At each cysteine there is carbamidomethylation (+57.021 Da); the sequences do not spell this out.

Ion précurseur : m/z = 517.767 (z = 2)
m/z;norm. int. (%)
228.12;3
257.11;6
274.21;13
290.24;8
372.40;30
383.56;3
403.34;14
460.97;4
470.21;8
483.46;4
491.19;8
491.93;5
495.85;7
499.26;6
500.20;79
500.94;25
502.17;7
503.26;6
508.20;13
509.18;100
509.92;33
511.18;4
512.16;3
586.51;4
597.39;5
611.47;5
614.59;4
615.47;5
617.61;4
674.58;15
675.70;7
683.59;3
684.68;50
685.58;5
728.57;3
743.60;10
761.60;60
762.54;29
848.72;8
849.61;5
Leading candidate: WSSGTILDR, probability 99%
Modifications: none
Formula: C45H71N13O15
Calculated mass: 1033.5193 Da
Backbone bonds with an ion: 6 of 8
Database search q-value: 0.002
Peak identities: 509.18 (p-H2O++) | 761.60 (y7) | 372.40 (y7-H2O++) | 762.54 (y7 M+1) | 674.58 (y6) | 403.34 (y3) | 274.21 (b2) | 743.60 (y7-H2O) | 848.72 (y8) | 290.24 (y2) | 675.70 (y6 M+1) | 849.61 (y8 M+1) | 617.61 (y5)

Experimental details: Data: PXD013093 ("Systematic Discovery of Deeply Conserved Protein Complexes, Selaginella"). Organism: Selaginella moellendorffii. The sample: run type: fraction series; material: green tissue; extract: native protein extract, size exclusion chromatography; fraction: SEC fraction 30. Protease: trypsin. Measured on Orbitrap Fusion Lumos. Fragment tolerance: 0.5 m/z.